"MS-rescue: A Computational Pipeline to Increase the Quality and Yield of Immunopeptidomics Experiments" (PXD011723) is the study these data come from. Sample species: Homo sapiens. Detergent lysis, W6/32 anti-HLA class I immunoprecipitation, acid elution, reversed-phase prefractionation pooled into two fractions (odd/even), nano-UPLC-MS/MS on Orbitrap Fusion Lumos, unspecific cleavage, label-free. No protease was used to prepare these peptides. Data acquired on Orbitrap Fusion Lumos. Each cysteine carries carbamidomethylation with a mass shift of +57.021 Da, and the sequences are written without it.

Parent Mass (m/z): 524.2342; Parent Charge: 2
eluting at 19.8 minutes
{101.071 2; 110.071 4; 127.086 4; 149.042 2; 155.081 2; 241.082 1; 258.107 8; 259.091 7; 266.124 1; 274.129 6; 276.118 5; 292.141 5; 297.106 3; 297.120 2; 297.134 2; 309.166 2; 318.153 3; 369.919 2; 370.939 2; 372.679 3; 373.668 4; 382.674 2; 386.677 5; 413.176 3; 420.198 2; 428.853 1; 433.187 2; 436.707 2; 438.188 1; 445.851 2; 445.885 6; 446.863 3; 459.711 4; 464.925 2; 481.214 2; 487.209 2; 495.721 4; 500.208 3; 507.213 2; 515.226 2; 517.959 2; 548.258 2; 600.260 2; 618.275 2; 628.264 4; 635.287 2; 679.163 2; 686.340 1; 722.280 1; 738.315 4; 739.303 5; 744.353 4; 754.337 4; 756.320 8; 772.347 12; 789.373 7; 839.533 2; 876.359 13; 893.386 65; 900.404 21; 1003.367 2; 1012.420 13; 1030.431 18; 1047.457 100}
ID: GPHQQSHQE (prob. 99%)
Molecular formula: C42H62N16O16; Calculated mass: 1046.4530 Da; Precursor mass error: +0.8 ppm; Intensity explained: 75%; Organism: Homo sapiens; Residues whose order the peaks leave open: none
Fragment assignments: {"p": 1047.457, "y7": 893.386, "b8": 900.404, "y7-NH3": 876.359, "b7": 772.347, "y6": 756.320, "y2-H2O": 258.107, "y2-NH3": 259.091, "b3-H2O": 274.129, "b3": 292.141, "b7^2": 386.677, "y6-NH3": 739.303, "y2": 276.118, "y8^2": 495.721, "y6-H2O": 738.315, "a2": 127.086, "immonium H": 110.071, "b7-H2O": 754.337, "a7": 744.353, "y5": 628.264, "y3": 413.176, "y4": 500.208, "b2": 155.081, "int. HQQS": 481.214, "immonium Q": 101.071, "b5": 548.258, "b6": 635.287, "b4": 420.198, "p-H2O^2": 515.226, "y8-NH3^2": 487.209, "y7-H2O^2": 438.188, "int. HQ": 266.124}